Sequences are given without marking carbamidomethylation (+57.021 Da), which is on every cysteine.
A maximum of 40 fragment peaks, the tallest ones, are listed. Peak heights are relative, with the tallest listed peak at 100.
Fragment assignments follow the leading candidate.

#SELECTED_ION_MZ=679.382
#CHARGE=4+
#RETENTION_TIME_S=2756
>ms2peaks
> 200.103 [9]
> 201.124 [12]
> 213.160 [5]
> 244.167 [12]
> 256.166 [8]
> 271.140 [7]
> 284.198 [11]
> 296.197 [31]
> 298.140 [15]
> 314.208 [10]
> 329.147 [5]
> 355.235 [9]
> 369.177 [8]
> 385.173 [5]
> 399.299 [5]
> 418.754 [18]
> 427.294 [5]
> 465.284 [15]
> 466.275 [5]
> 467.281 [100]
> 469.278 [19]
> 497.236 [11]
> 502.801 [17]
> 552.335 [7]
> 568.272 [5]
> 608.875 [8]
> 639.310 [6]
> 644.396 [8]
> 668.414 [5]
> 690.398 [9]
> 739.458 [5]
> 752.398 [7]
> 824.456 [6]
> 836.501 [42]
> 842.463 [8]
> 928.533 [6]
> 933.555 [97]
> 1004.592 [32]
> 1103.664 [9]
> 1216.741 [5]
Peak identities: 244.17: y2 +PK | 469.28: y4 +PQ | 668.41: y6 +AK | 836.50: y8 +PA | 418.75: y8^2 | 933.56: y9 +P | 467.28: y9^2 | 1004.59: y10 +A | 502.80: y10^2 | 1103.66: y11 +V | 552.34: y11^2 | 1216.74: y12 +L | 608.88: y12^2 | 644.40: y13^2 +A | 201.12: b2 +VT | 314.21: b3 +L | 427.29: b4 +L | 296.20: b3-H2O | 842.46: b9-H2O | 399.30: a4 | 200.10: internal-AQ | 213.16: internal-LV | 256.17: internal-AAL | 271.14: internal-AQA | 284.20: internal-ALV | 298.14: internal-PAE | 329.15: internal-EAQ | 355.24: internal-AALV | 369.18: internal-PAEA | 385.17: internal-SPAE | 465.28: internal-PPAAK | 497.24: internal-PAEAQ | 568.27: internal-PAEAQA
Assignment: VTLLSSATSPAEAQAALVAPPAAKPQPK (prob. 0.90)
PTMs: none | Formula: C121H204N32O38 | Monoisotopic mass: 2713.5014 Da | Explained intensity: 93% | Bonds covered: 12 of 27 | From protein: BAR domain-containing protein (FUG_LOCUS511941, A0A679NUG2) | Position in protein: 102-129

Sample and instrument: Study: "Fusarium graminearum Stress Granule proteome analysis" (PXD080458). Species of origin: Fusarium graminearum. Conditions of this sample: extract: stress granule-enriched fraction. The protease here was trypsin. The experiment used Q Exactive as its mass spectrometer.